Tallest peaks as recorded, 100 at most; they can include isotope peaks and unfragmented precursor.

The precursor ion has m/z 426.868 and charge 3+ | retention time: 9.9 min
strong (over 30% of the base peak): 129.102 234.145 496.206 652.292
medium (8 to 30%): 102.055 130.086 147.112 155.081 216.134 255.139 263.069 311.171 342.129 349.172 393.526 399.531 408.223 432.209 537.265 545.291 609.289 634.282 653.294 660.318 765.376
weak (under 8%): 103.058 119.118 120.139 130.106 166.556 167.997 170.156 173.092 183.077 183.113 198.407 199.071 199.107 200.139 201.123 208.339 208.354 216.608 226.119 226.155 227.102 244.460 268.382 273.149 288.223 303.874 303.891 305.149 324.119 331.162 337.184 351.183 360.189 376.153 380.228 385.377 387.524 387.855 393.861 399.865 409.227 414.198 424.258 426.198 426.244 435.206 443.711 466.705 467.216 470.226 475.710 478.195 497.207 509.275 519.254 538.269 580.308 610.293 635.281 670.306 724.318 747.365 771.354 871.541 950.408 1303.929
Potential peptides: {"EAKPEDLM[Oxidation]DSK": 0.99}
Formula: C52H87N13O22S; Explained intensity: 77%; Bond coverage: 7 of 10; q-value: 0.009; Species: Homo sapiens; Neutral mass: 1277.582 Da
Identified fragments: y1 at 147.112; y2 at 234.145; y3 at 349.172; y4 at 496.206; y5 at 609.289; y5++ at 305.149; y6 at 724.318; y8 at 950.408; y8++ at 475.710; b6 at 670.306; y1-H2O at 129.102; y1-NH3 at 130.086; y2-H2O at 216.134; y3-H2O at 331.162; y4-CH4SO at 432.209; y4-H2O at 478.195; y5-CH4SO at 545.291; y5-CH4SO++ at 273.149; y6-CH4SO at 660.318; y8-CH4SO++ at 443.711; y8-H2O++ at 466.705; b2-H2O at 183.077; b3-H2O at 311.171; b4-H2O at 408.223; b5-H2O at 537.265; b6-H2O at 652.292; b7-H2O at 765.376; a1 at 102.055; a2 at 173.092; PE-CO internal at 199.107; AK internal at 200.139; KP internal at 226.155; PE internal at 227.102; M[Oxidation]D internal at 263.069; PED-H2O internal at 324.119; PED internal at 342.129; DLM[Oxidation] internal at 376.153; KPED internal at 470.226; a1 iso1 at 103.058; y1-H2O iso1 at 130.106; b4-H2O iso1 at 409.227; y4 iso1 at 497.207; b5-H2O iso1 at 538.269; y5 iso1 at 610.293; b6-H2O iso1 at 653.294

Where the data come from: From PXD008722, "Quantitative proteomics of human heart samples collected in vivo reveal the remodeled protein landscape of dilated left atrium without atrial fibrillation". The sample material stems from Homo sapiens. Recorded for this sample: material: right atrium biopsy; clinical group: mitral valve regurgitation; fraction: 8. Cleavage enzyme: trypsin. How were the spectra acquired? On Q Exactive, using HCD.